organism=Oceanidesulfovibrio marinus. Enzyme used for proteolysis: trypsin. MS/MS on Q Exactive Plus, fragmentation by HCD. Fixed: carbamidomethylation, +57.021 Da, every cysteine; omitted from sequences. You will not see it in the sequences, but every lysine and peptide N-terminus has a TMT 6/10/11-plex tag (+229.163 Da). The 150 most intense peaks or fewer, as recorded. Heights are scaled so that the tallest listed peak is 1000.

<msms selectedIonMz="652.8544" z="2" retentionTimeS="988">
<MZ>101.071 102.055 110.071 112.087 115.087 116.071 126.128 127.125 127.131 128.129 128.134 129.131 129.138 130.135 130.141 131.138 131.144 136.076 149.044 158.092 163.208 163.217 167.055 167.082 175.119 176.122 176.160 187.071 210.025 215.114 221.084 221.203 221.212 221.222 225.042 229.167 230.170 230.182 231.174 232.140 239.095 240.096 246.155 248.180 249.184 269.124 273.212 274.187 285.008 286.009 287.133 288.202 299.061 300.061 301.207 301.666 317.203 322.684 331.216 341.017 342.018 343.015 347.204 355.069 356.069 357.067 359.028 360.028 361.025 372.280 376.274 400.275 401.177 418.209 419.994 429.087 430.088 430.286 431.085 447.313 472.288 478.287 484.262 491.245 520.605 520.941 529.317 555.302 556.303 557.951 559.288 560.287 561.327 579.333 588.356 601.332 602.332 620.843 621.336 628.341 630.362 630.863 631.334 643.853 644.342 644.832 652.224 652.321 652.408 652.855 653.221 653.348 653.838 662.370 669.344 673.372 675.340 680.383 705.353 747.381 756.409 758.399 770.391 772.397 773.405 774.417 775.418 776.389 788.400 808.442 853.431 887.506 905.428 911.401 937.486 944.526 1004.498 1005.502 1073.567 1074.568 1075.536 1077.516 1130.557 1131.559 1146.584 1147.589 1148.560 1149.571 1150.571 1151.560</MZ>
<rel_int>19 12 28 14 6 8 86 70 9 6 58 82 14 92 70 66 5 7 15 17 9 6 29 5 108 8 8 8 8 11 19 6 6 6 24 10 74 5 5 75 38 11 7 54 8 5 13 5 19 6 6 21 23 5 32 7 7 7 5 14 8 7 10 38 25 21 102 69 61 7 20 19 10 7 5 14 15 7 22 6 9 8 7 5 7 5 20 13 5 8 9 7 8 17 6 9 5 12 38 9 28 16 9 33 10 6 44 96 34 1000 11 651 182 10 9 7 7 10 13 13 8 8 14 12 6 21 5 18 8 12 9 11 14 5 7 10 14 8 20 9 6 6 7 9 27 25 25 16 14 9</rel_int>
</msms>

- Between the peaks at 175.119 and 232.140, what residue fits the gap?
  The step is 57.021; glycine (G) has residue mass 57.021 and matches it.

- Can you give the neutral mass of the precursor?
  The m/z less the proton mass (1.00728), all multiplied by 2, is 1303.694 Da.

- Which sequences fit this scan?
  AVETGSIGEGR
Estimated confidence: 0.99

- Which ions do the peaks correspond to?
  102.06: Imm-E, 112.09: Imm-R-NH3, 126.13: reporter, 127.13: reporter, 127.13: reporter, 128.13: reporter, 128.13: reporter, 129.13: reporter, 129.14: reporter, 130.14: reporter, 130.14: reporter, 131.14: reporter, 131.14: reporter, 158.09: y1-NH3, 175.12: y1, 176.12: y1 M+1, 215.11: y2-NH3, 230.17: intact tag, 231.17: intact tag M+1, 232.14: y2, 273.21: a1, 301.21: b1, 372.28: a2, 400.28: b2, 401.18: y4-NH3, 529.32: b3, 630.36: b4, 643.85: p-H2O++, 644.34: p-NH3++, 652.86: p++, 675.34: y7, 756.41: b6-H2O, 774.42: b6, 775.42: b6 M+1, 776.39: y8, 887.51: b7, 905.43: y9, 944.53: b8, 1004.50: y10, 1005.50: y10 M+1, 1073.57: b9, 1074.57: b9 M+1

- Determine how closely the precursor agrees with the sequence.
  Using the theoretical m/z of 652.8540, one obtains an error of +0.6 ppm.